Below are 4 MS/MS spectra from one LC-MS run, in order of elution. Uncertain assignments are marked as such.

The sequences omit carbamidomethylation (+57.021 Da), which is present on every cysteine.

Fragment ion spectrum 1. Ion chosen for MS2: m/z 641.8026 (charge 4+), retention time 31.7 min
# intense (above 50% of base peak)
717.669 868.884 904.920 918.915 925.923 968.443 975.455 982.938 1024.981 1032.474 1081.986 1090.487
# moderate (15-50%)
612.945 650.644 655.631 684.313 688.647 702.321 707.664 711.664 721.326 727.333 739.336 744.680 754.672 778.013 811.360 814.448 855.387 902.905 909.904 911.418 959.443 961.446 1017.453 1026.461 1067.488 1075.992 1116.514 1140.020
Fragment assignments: nothing assigned
Proposed sequence: no confident match

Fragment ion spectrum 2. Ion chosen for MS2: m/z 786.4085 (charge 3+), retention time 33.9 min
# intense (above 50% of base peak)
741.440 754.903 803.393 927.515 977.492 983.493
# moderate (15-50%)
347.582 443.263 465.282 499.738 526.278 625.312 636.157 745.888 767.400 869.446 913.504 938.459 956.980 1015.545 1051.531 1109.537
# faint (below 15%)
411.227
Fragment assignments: nothing assigned
Proposed sequence: unidentified

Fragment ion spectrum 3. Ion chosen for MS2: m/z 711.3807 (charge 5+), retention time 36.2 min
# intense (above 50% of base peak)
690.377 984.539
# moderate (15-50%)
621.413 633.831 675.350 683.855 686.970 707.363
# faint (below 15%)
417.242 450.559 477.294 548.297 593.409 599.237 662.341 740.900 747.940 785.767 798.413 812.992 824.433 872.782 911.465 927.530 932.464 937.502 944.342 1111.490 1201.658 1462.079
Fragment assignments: nothing assigned
Proposed sequence: no reliable match

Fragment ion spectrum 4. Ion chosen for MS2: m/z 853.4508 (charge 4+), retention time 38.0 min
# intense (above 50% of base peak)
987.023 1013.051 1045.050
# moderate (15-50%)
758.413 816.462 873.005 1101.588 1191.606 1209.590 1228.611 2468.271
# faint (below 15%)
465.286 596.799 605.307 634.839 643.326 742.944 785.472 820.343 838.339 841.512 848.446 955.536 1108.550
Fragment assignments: nothing assigned
Proposed sequence: no peptide assigned

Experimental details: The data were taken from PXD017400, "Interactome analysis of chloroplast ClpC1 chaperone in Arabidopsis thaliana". The sample was obtained from Arabidopsis thaliana. Sample conditions: material: rosette leaf, StrepTactin affinity eluate. enzyme=trypsin. Instrument for these spectra: Q Exactive.